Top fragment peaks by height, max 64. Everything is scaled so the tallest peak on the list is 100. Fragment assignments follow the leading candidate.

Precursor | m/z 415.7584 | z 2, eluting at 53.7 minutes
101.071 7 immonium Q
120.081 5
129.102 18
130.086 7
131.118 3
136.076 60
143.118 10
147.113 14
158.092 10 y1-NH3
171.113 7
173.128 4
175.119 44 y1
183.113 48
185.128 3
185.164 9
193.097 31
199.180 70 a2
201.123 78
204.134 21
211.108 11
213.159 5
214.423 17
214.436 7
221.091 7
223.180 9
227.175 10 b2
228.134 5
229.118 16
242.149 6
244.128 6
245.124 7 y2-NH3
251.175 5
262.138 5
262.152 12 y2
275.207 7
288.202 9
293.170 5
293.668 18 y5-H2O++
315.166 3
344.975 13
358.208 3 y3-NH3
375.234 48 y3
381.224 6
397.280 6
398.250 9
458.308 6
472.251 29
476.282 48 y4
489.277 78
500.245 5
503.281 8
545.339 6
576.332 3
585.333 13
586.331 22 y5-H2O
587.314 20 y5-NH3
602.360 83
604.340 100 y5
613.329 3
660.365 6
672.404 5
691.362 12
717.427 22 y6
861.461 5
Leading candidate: LLQTLSR, 99%
Modifications: none | Chemical formula: C36H67N11O11 | Calculated monoisotopic mass: 829.5022 Da | Matched intensity: 37% | Backbone bonds with an ion: 6 of 6 | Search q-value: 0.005 | Protein: Transcriptional regulator, BadM/Rrf2 family (NAMH_0886, B9L9I1) | Location: 43-49

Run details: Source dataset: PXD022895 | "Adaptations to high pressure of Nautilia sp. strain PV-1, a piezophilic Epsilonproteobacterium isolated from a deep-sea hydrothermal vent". The sample material stems from Nautilia sp. PV-1. The proteins were cleaved with trypsin. Analysis was carried out on Q Exactive HF.